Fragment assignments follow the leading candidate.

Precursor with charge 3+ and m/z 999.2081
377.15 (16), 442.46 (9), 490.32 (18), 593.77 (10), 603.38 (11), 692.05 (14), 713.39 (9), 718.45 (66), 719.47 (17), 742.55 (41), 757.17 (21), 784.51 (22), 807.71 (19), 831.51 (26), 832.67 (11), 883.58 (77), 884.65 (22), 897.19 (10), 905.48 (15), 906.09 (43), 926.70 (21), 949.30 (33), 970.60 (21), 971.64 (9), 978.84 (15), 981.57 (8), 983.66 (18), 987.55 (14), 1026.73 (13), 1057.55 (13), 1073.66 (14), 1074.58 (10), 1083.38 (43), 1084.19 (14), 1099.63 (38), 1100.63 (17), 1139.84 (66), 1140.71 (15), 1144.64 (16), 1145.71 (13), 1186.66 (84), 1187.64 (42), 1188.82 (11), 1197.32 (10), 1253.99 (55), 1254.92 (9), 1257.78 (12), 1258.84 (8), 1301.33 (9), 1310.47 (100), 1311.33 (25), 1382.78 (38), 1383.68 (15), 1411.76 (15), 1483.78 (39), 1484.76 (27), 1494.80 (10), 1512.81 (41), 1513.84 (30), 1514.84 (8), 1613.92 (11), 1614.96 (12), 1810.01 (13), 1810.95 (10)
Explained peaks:
y(3) 377.15
b(6)(2+) 442.46
y(4) 490.32
y(5) 603.38
b(11)(2+) 692.05
b(4) 713.39
y(6) 718.45
y(6) M+1 719.47
b(12)(2+) 742.55
y(14)(2+) 757.17
b(5) 784.51
y(15)(2+) 807.71
y(7) 831.51
y(7) M+1 832.67
b(6) 883.58
b(6) M+1 884.65
y(17)(2+) 905.48
b(16)(2+) 926.70
y(18)(2+) 949.30
b(7) 970.60
b(7) M+1 971.64
b(18)(2+) 1026.73
y(20)(2+) 1057.55
y(9) 1073.66
y(9) M+1 1074.58
b(19)(2+) 1083.38
b(8) 1099.63
b(8) M+1 1100.63
b(20)(2+) 1139.84
y(10) 1144.64
y(10) M+1 1145.71
b(9) 1186.66
b(9) M+1 1187.64
b(21)(2+) 1197.32
b(22)(2+) 1253.99
y(11) 1257.78
y(11) M+1 1258.84
b(23)-18(2+) 1301.33
b(23)(2+) 1310.47
b(11) 1382.78
b(11) M+1 1383.68
b(12) 1483.78
b(12) M+1 1484.76
y(14)-18 1494.80
y(14) 1512.81
y(14) M+1 1513.84
y(15) 1613.92
y(15) M+1 1614.96
y(17) 1810.01
y(17) M+1 1810.95
Putative peptide: [+229.1629]-QQNLAVSESPVTPSALAELLDLLDSR
Estimated confidence: 0.99
Chemical formula: C127[13C]4H220N33[15N]O45 | Matched intensity: 86% | Protein match: Glutamyl-tRNA(Gln) amidotransferase subunit B, mitochondrial (GATB, O75879) | Location: 436-461 | Precursor neutral mass: 2994.602 Da | Residues the ladder does not order: Q1-L4, P10-V11, P13-A15, D24-R26

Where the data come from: The analysed material came from Homo sapiens. enzyme=trypsin. How were the spectra acquired? On Orbitrap Fusion Lumos, using CID. MS2 resolution: low (0.5 m/z tolerance).